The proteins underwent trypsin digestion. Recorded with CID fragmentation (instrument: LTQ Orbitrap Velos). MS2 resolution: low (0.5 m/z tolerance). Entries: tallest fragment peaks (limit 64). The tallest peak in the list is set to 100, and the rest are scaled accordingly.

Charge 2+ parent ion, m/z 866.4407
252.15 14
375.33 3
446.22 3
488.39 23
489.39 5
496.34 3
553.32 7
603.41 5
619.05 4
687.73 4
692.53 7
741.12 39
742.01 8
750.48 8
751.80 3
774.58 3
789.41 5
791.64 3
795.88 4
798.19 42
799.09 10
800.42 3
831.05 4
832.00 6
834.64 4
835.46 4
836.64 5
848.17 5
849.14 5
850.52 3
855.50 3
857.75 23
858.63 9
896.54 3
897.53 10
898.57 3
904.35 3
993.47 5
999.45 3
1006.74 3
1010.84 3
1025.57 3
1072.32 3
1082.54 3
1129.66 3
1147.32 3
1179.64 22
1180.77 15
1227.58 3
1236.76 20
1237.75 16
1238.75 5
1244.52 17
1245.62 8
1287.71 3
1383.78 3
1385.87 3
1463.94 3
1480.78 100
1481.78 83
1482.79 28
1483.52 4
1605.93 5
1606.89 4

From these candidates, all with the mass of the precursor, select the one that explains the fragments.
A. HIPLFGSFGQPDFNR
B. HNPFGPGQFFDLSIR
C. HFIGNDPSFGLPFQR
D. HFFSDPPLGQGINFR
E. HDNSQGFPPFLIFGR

The answer is B, HNPFGPGQFFDLSIR. The number of matched b and y ions is 4 for A, 21 for B, 2 for C, 3 for D and 3 for E.

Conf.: 99%
Fragment annotation: 252.15 b2, 375.33 y3, 488.39 y4, 489.39 y4 iso1, 496.34 b4, 553.32 b5, 603.41 y5, 619.05 y11 2+, 692.53 y12 2+, 741.12 y13 2+, 750.48 y6, 798.19 y14 2+, 835.46 b8, 857.75 precursor-H2O 2+, 897.53 y7, 898.57 y7 iso1, 1025.57 y8, 1082.54 y9, 1129.66 b10, 1179.64 y10, 1180.77 y10 iso1, 1227.58 b11-NH3, 1236.76 y11, 1237.75 y11 iso1, 1244.52 b11, 1245.62 b11 iso1, 1383.78 y12, 1480.78 y13, 1481.78 y13 iso1